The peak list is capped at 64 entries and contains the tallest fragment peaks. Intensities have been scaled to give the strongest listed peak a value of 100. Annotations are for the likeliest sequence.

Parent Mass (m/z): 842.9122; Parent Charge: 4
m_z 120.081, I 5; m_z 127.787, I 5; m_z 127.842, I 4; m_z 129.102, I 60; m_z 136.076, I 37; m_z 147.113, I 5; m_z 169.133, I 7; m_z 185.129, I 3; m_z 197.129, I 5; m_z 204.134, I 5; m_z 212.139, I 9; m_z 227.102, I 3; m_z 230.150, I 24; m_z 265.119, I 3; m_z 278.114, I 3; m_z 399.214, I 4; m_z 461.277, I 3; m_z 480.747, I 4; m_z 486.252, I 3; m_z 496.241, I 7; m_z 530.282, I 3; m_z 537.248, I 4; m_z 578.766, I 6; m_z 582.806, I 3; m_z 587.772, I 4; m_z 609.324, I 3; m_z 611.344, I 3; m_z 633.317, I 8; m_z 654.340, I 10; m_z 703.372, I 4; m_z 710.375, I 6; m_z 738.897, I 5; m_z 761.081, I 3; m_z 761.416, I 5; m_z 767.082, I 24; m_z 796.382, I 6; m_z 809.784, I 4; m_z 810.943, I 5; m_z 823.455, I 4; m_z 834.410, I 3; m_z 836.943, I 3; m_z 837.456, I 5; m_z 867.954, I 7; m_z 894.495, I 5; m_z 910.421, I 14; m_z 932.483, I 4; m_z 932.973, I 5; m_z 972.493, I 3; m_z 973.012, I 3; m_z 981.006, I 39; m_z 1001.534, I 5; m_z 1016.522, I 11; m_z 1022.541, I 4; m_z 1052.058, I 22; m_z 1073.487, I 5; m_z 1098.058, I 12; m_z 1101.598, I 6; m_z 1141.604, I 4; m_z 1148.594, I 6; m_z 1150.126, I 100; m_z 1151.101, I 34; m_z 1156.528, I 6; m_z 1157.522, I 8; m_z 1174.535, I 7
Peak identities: 129.102 y1-H2O, 981.006 y17++, 136.076 immonium Y, 910.421 b7, 1098.058 y19++, 1016.522 y18++, 654.340 y17+++, 633.317 b5, 1157.522 b9-NH3, 867.954 y15++, 1174.535 b9, 1156.528 b9-H2O, 796.382 b6, 578.766 b9-H2O++, 147.113 y1, 761.416 y7, 120.081 immonium F, 1073.487 b8, 932.483 y16++, 587.772 b9++, 537.248 b8++, 486.252 b4, 972.493 y17-NH3++, 461.277 y4
Candidate: RTPMFYNYTYAPEDTEVLRPYSNVSNLK - 0.90
Mods: none; Chemical formula: C152H226N38O47S; Monoisotopic mass: 3367.6183 Da; Error: +0.4 ppm; Explained intensity: 43%; Protein match: Myotubularin-related protein 5 (Sbf1, Q6ZPE2); Position in protein: 1563-1590; Order not fixed by the main ion series: R1-M4, D14-Y21, S22-V24, S25-L27
Further peaks fit a co-eluting peptide: TKPVTGNLRPEEALQALTIYEGK/3 at m/z 843.46, with 204.134 y2, 230.150 b2, 496.241 y4, 609.324 y5, 710.375 y6, 823.455 y7, 894.495 y8

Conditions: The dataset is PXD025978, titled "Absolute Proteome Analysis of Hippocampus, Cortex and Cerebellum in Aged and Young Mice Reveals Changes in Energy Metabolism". The sample was prepared from Mus musculus. Conditions of this sample: strain: C57BL/10J; extract: SDS lysate, MED FASP LysC and trypsin digest. Enzyme: trypsin. Peptides were fragmented with HCD and the spectra were recorded on Q Exactive HF.